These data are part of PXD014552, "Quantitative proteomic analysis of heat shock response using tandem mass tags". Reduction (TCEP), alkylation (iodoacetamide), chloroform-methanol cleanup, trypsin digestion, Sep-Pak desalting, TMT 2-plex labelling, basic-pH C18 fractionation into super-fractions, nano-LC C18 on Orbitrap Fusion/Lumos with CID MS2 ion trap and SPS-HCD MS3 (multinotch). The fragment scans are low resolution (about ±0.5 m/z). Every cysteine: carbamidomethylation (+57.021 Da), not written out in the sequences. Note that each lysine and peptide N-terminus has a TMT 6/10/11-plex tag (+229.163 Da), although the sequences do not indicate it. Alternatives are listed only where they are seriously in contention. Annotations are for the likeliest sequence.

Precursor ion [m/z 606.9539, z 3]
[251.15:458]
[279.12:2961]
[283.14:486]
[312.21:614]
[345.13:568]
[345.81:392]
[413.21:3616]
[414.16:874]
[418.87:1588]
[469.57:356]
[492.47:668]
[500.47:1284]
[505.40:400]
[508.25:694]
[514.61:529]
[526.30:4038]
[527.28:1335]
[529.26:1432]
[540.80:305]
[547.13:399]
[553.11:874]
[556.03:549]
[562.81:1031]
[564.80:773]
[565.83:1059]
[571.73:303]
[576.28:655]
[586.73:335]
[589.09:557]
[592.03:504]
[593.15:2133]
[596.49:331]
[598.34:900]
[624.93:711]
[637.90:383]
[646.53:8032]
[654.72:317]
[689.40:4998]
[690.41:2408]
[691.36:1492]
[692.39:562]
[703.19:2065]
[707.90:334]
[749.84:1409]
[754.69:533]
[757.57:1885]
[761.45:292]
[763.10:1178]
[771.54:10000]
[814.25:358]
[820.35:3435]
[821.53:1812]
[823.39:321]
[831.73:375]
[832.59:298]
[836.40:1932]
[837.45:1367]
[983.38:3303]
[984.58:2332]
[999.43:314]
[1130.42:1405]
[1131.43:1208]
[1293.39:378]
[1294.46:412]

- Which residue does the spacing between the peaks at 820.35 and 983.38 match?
  It works out to 163.03, which fits tyrosine (Y) (residue mass 163.06).

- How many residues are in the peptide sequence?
  A total of 11 residues.

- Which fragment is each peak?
  y2 = 312.21 | y3 = 413.21 | y4 = 526.30 | y5 = 689.40 | y5^2 = 345.13 | y6 = 836.40 | y6^2 = 418.87 | y7 = 999.43 | y7^2 = 500.47 | y8^2 = 564.80 | b2 = 576.28 | b4 = 820.35 | b5 = 983.38 | b6 = 1130.42 | b6^2 = 565.83 | b7 = 1293.39 | y4-H2O = 508.25 | y3 iso1 = 414.16 | y4 iso1 = 527.28 | y5 iso1 = 690.41 | b4 iso1 = 821.53 | b5 iso1 = 984.58 | b6 iso1 = 1131.43

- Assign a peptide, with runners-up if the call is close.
  WCDEYFYITHR (99%)